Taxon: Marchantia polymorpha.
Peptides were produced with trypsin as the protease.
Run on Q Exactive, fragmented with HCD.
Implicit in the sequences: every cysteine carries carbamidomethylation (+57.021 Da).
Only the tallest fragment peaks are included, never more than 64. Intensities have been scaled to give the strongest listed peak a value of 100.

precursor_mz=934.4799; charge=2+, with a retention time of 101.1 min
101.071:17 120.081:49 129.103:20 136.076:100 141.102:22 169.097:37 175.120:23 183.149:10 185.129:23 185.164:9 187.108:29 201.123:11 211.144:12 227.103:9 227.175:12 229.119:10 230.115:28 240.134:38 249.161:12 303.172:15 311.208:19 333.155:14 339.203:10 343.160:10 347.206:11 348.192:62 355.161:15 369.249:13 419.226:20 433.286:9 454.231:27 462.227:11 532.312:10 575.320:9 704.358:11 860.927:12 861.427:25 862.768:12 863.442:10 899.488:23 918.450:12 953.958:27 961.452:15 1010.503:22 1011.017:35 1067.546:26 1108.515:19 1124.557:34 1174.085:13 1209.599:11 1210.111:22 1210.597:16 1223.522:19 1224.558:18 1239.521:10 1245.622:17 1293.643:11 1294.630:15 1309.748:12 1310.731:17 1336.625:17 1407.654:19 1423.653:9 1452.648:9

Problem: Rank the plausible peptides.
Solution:
* LAYIALDFEQEIDTAR 0.99

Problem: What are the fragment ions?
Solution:
* 101.071 = immonium Q
* 120.081 = immonium F
* 136.076 = immonium Y
* 175.120 = y1
* 185.129 = b2
* 347.206 = y3
* 348.192 = b3
* 419.226 = int AYIA
* 462.227 = y4
* 532.312 = b5
* 575.320 = y5
* 704.358 = y6
* 961.452 = y8
* 1108.515 = y9
* 1293.643 = b11
* 1336.625 = y11
* 1407.654 = y12

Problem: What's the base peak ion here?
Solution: The ion observed at m/z 136.076 is immonium Y. It represents the immonium ion of tyrosine.

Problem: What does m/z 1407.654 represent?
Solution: At m/z 1407.654 the ion is y12, which denotes the last 12 residues (ALDFEQEIDTAR), charge 1+.

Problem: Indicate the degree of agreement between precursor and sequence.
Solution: The error is +4.8 ppm relative to the theoretical m/z of 934.4754.

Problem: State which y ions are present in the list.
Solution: y1, y3, y4, y5, y6, y8, y9, y11 and y12.